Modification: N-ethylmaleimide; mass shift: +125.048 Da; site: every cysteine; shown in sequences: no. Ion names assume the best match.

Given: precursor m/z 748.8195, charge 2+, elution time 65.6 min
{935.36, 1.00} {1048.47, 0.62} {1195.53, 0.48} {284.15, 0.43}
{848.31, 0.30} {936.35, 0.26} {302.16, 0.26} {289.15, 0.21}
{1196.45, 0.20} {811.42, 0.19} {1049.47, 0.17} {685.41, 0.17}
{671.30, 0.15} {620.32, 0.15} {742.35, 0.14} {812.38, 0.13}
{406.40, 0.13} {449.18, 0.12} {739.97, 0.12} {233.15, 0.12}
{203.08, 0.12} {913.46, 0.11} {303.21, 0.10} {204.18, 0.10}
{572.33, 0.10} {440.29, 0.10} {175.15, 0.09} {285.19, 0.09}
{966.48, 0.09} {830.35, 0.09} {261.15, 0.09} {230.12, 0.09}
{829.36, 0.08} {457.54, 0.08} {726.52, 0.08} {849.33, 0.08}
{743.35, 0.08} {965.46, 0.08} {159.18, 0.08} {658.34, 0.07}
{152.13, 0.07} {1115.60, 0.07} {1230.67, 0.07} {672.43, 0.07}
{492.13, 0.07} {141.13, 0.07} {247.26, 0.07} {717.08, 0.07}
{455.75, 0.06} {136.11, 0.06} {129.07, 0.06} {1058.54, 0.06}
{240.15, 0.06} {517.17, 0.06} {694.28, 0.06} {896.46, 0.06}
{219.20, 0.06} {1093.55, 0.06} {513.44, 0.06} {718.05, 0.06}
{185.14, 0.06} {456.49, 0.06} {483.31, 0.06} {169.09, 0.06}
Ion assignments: 175.15 is y1, 185.14 is b2-H2O, 203.08 is b2, 284.15 is b3-H2O, 289.15 is y2, 302.16 is b3, 449.18 is b4, 620.32 is y5, 739.97 is parent-H2O++, 830.35 is y6-H2O, 848.31 is y6, 849.33 is y6 isotope, 935.36 is y7, 936.35 is y7 isotope, 1048.47 is y8, 1049.47 is y8 isotope, 1093.55 is b9, 1195.53 is y9, 1196.45 is y9 isotope
Best hit: DSVFLSCSEDNR
Match confidence: 99%
Could also be: none found
Modifications: only the fixed ones
Explained intensity: 56%
Bonds covered: 9 of 11
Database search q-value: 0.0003
Protein's organism: Homo sapiens
Observed mass: 1495.624 Da
Residues whose order the peaks leave open: D1-S2, S8-E9

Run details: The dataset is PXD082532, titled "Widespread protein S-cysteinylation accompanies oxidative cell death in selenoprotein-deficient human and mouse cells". The study covers Homo sapiens and Mus musculus. The study asks whether disrupting selenocysteine metabolism upstream of GPX4 drives oxidative cell death, measuring protein S-cysteinylation. PSTK-knockout human HT-1080 cells and Txnrd1-knockout mouse Pfa1 cells were treated with or without buthionine sulfoximine to deplete glutathione, in the presence of liproxstatin-1, and cysteinylated, NEM-capped and unmodified cysteines were quantified in the same run. Sample conditions: extract: in-gel tryptic digest. Proteins were subjected to digestion with trypsin. Fragmentation: HCD; instrument: Orbitrap Fusion Lumos. Fragment m/z values are accurate only to about 0.5.